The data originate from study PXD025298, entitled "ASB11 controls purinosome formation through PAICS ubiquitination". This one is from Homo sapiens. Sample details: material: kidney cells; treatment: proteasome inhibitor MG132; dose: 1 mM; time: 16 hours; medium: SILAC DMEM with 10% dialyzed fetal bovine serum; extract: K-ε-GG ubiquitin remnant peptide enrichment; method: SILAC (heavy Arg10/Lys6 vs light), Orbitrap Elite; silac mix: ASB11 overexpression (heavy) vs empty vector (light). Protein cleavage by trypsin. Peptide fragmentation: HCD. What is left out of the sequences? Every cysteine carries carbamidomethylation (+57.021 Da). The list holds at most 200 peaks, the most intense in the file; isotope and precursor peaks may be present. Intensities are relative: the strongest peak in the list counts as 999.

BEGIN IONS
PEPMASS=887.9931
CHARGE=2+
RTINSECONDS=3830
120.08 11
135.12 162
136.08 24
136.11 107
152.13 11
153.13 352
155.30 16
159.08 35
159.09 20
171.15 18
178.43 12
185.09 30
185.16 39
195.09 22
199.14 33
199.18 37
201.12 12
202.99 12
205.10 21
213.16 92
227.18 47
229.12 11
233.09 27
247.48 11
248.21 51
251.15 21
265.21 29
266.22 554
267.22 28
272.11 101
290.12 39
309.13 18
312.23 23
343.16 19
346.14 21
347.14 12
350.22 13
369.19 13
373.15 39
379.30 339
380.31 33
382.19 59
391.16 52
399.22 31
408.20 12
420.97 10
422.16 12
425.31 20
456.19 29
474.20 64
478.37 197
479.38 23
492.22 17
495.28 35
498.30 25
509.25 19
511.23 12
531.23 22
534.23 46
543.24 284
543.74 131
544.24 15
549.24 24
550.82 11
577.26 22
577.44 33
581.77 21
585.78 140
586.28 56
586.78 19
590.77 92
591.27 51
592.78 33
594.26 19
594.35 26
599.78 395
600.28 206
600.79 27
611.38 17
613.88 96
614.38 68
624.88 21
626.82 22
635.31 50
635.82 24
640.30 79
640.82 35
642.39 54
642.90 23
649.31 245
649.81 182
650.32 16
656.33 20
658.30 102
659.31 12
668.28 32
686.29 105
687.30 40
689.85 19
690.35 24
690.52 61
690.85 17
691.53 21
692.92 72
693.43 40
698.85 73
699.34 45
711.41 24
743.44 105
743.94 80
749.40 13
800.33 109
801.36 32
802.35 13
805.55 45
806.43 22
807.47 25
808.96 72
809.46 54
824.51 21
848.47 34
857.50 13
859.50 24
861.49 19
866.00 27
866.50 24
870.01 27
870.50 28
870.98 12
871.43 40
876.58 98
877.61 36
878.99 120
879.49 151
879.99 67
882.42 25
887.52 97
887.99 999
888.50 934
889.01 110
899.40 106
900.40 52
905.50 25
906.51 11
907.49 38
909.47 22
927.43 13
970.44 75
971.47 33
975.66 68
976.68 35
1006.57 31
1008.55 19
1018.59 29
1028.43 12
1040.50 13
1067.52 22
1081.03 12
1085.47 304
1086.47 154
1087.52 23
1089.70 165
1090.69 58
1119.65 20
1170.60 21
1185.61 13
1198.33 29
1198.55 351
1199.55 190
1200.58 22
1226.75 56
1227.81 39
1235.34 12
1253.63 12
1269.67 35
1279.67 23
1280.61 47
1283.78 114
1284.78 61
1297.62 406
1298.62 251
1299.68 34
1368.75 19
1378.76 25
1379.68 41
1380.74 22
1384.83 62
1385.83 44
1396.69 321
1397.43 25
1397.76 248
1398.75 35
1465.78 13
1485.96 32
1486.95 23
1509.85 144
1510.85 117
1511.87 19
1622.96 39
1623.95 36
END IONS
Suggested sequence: GTMTTGHNVADLVVILK(+6.02)
P(correct): 99%
Alternative assignments: nothing close
PTMs: a heavy SILAC label on K17; Molecular formula: C71[13C]6H133N21O24S; Precursor error: -2.1 ppm; Matched intensity: 78%; Cleavages seen: 15 of 16; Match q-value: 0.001; Observed mass: 1773.972 Da
Labelled peaks:
| m/z | ion |
|---|---|
| 135.12 | y1-H2O |
| 136.11 | y1-NH3 |
| 153.13 | y1 |
| 159.08 | b2 |
| 171.15 | internal VV-CO |
| 185.16 | internal LV-CO |
| 195.09 | internal GH |
| 199.14 | internal VV |
| 199.18 | internal IL-CO |
| 201.12 | internal DL-CO |
| 205.10 | internal TM-CO |
| 213.16 | internal LV |
| 227.18 | internal IL |
| 229.12 | internal DL |
| 233.09 | internal TM |
| 248.21 | y2-H2O |
| 266.22 | y2 |
| 267.22 | y2 isotope |
| 272.11 | b3-H2O |
| 290.12 | b3 |
| 309.13 | internal GHN |
| 312.23 | internal LVV |
| 373.15 | b4-H2O |
| 379.30 | y3 |
| 380.31 | y3 isotope |
| 391.16 | b4 |
| 399.22 | internal VADL |
| 408.20 | internal GHNV |
| 425.31 | internal LVVI |
| 474.20 | b5-H2O |
| 478.37 | y4 |
| 479.38 | y4 isotope |
| 492.22 | b5 |
| 531.23 | b6-H2O |
| 534.23 | b11-H2O 2+ |
| 543.24 | b11 2+ |
| 543.74 | b11 2+ isotope |
| 544.24 | b11 2+ 2nd isotope |
| 549.24 | b6 |
| 577.44 | y5 |
| 590.77 | b12-H2O 2+ |
| 591.27 | b12-H2O 2+ isotope |
| 599.78 | b12 2+ |
| 600.28 | b12 2+ isotope |
| 600.79 | b12 2+ 2nd isotope |
| 613.88 | y11 2+ |
| 614.38 | y11 2+ isotope |
| 640.30 | b13-H2O 2+ |
| 640.82 | b13-H2O 2+ isotope |
| 642.39 | y12 2+ |
| 642.90 | y12 2+ isotope |
| 649.31 | b13 2+ |
| 649.81 | b13 2+ isotope |
| 650.32 | b13 2+ 2nd isotope |
| 658.30 | a7 |
| 659.31 | a7 isotope |
| 668.28 | b7-H2O |
| 686.29 | b7 |
| 687.30 | b7 isotope |
| 690.52 | y6 |
| 691.53 | y6 isotope |
| 692.92 | y13 2+ |
| 693.43 | y13 2+ isotope |
| 698.85 | b14 2+ |
| 699.34 | b14 2+ isotope |
| 743.44 | y14 2+ |
| 743.94 | y14 2+ isotope |
| 800.33 | b8 |
| 805.55 | y7 |
| 808.96 | y15 2+ |
| 809.46 | y15 2+ isotope |
| 876.58 | y8 |
| 878.99 | precursor-H2O 2+ |
| 879.49 | precursor-H2O 2+ isotope |
| 879.99 | precursor-H2O 2+ 2nd isotope |
| 887.99 | precursor 2+ |
| 888.50 | precursor 2+ isotope |
| 889.01 | precursor 2+ 2nd isotope |
| 899.40 | b9 |
| 900.40 | b9 isotope |
| 970.44 | b10 |
| 975.66 | y9 |
| 1085.47 | b11 |
| 1086.47 | b11 isotope |
| 1089.70 | y10 |
| 1090.69 | y10 isotope |
| 1198.55 | b12 |
| 1199.55 | b12 isotope |
| 1226.75 | y11 |
| 1283.78 | y12 |
| 1284.78 | y12 isotope |
| 1297.62 | b13 |
| 1298.62 | b13 isotope |
| 1384.83 | y13 |
| 1385.83 | y13 isotope |
| 1396.69 | b14 |